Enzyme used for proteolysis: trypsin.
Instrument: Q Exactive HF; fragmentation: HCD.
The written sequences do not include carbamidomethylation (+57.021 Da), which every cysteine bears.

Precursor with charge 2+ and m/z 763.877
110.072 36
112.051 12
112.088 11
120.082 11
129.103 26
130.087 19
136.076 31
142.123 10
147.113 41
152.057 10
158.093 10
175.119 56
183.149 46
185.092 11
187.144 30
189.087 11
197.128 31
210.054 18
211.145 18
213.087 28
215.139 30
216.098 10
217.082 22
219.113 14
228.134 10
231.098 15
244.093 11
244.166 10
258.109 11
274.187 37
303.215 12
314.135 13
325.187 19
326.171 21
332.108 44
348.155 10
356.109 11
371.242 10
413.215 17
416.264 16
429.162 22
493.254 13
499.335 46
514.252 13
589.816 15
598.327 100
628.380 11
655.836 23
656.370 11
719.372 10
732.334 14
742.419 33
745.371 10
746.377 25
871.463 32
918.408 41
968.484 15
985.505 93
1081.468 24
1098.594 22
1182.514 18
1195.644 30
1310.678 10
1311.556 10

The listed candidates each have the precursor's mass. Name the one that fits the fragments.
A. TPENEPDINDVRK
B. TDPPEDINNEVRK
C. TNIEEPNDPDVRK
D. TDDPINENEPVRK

(D)
Matching the b and y ions to the spectrum gives 2 for A, 6 for B, 3 for C and 16 for D.

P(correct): 0.99
Fragment assignments:
- 112.088: R-NH3 immonium
- 129.103: y1-H2O
- 130.087: y1-NH3
- 147.113: y1
- 183.149: internal-PI-CO
- 185.092: internal-DP-CO
- 189.087: a2
- 197.128: internal-PV
- 211.145: internal-PI
- 213.087: internal-DP
- 216.098: internal-NE-CO
- 217.082: b2
- 228.134: internal-IN
- 244.093: internal-NE
- 303.215: y2
- 325.187: internal-PIN
- 326.171: internal-DPI
- 332.108: b3
- 429.162: b4
- 493.254: y8^2+
- 499.335: y4
- 589.816: y10-NH3^2+
- 598.327: y10^2+
- 628.380: y5
- 655.836: y11^2+
- 742.419: y6
- 871.463: y7
- 968.484: y8-NH3
- 985.505: y8
- 1098.594: y9
- 1195.644: y10
- 1310.678: y11